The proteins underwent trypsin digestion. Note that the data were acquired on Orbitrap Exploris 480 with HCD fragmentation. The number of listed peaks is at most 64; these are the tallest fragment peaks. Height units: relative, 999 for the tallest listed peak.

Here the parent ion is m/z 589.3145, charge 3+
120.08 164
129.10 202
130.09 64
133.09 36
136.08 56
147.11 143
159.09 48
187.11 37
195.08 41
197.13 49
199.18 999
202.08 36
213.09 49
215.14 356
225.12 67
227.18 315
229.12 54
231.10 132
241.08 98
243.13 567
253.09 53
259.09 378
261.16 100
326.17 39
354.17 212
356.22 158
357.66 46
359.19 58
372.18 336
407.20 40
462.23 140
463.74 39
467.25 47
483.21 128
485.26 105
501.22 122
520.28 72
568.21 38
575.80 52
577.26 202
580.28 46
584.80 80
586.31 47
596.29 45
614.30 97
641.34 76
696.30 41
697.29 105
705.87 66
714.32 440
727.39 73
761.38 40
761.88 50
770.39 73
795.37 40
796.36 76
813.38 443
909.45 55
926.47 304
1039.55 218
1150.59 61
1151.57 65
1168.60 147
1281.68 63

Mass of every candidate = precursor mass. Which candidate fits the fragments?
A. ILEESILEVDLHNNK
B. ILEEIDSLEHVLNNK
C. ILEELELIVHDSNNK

C, sequence ILEELELIVHDSNNK. Matching b and y ions: 9 for A, 11 for B and 22 for C.

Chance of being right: 99%
Explained peaks:
* 147.11 = y1+
* 261.16 = y2+
* 462.23 = y4+
* 577.26 = y5+
* 714.32 = y6+
* 357.66 = y6++
* 813.38 = y7+
* 407.20 = y7++
* 926.47 = y8+
* 463.74 = y8++
* 1039.55 = y9+
* 520.28 = y9++
* 1168.60 = y10+
* 584.80 = y10++
* 1281.68 = y11+
* 641.34 = y11++
* 705.87 = y12++
* 770.39 = y13++
* 227.18 = b2+
* 356.22 = b3+
* 485.26 = b4+
* 727.39 = b6+
* 129.10 = y1-H2O+
* 130.09 = y1-NH3+
* 696.30 = y6-H2O+
* 697.29 = y6-NH3+
* 795.37 = y7-H2O+
* 796.36 = y7-NH3+
* 909.45 = y8-NH3+
* 1150.59 = y10-H2O+
* 1151.57 = y10-NH3+
* 575.80 = y10-H2O++
* 761.38 = y13-H2O++
* 467.25 = b4-H2O+
* 199.18 = a2+
* 202.08 = internal SN
* 215.14 = internal LE-CO
* 225.12 = internal LE-H2O
* 231.10 = internal EE-CO
* 241.08 = internal EE-H2O
* 243.13 = internal LE
* 253.09 = internal HD
* 259.09 = internal EE
* 354.17 = internal LEE-H2O
* 372.18 = internal LEE
* 501.22 = internal EELE
* 761.88 = y13-H2O++ isotope